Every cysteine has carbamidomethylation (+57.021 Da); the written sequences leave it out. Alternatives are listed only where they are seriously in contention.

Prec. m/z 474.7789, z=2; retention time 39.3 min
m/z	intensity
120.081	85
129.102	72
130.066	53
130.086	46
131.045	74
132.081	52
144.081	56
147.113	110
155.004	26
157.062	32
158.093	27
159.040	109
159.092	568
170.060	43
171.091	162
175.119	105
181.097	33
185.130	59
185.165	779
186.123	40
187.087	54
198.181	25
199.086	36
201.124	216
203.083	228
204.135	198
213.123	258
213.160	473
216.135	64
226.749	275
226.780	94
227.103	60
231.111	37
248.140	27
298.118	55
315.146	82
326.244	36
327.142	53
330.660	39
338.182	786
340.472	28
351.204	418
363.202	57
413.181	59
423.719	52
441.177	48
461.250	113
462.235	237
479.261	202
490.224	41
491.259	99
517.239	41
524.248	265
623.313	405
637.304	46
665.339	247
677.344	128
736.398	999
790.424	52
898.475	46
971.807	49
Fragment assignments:
y1: 175.12
y2: 338.18
y4: 524.25
y5: 623.31
y6: 736.40
b2: 213.16
b3: 326.24
y1-NH3: 158.09
a2: 185.17
Leading candidate: LVIVADYR
ID confidence: secure, 98%
Competing matches: n/a
Modified residues: none | Chemical formula: C44H73N11O12 | Calculated mass: 947.5440 Da | Precursor error: -0.8 ppm | Explained intensity: 42% | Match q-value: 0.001 | Order taken from the database: L1-V2, A5-D6

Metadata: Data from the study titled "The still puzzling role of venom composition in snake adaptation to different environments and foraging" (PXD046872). Venoms from five sympatric pit viper species (Bothrocophias hyoprora, Bothrops taeniatus, Bothrops bilineatus smaragdinus, Bothrops brazili, Bothrops atrox) collected in the wild in the Amazon rainforest were compared. The aim was to see whether venom composition relates to arboreal versus terrestrial habitat or to species dispersal. Venom gland transcriptomes served as the database for shotgun proteomics of venoms pooled per species, each injected three times. enzyme=trypsin. Spectra from Orbitrap Exploris 480.